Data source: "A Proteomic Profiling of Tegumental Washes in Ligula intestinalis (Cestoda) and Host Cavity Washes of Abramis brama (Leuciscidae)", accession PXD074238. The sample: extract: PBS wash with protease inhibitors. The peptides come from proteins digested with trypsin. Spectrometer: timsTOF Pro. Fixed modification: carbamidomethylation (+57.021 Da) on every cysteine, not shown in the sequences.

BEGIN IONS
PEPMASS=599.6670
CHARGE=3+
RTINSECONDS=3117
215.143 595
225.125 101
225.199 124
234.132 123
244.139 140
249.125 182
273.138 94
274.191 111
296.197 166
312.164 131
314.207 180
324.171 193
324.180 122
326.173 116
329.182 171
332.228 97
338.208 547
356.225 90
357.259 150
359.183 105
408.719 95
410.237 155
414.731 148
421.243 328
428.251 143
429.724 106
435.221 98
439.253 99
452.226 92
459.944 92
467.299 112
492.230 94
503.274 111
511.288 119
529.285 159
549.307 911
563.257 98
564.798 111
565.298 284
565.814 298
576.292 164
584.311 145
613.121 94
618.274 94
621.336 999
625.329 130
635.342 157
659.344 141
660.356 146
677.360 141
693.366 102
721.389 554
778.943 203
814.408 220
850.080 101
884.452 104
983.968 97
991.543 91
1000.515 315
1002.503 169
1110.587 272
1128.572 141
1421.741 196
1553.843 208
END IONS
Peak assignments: 549.307 y5+, 677.360 y6+, 814.408 y7+, 1000.515 y9+, 1128.572 y10+, 564.798 y10++, 621.336 y11++, 721.389 y13++, 435.221 y4-NH3+, 659.344 y6-H2O+, 1110.587 y10-H2O+, 225.125 b2-H2O+, 338.208 b3-H2O+, 439.253 b4-H2O+, 215.143 a2+, 296.197 internal LTV-H2O, 314.207 internal LTV, 329.182 internal LQS, 428.251 internal VLQS, 452.226 internal QSVH
Best candidate: EILTVLQSVHQPTGFK
Confidence: fairly high
PTMs: none | Chemical formula: C82H133N21O24 | Theoretical neutral mass: 1795.9832 Da | Intensity explained: 49% | Bond coverage: 7 of 15 | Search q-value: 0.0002 | Observed mass: 1795.979 Da | Order not fixed by the main ion series: E1-L3, T4-V5, S8-V9, P12-K16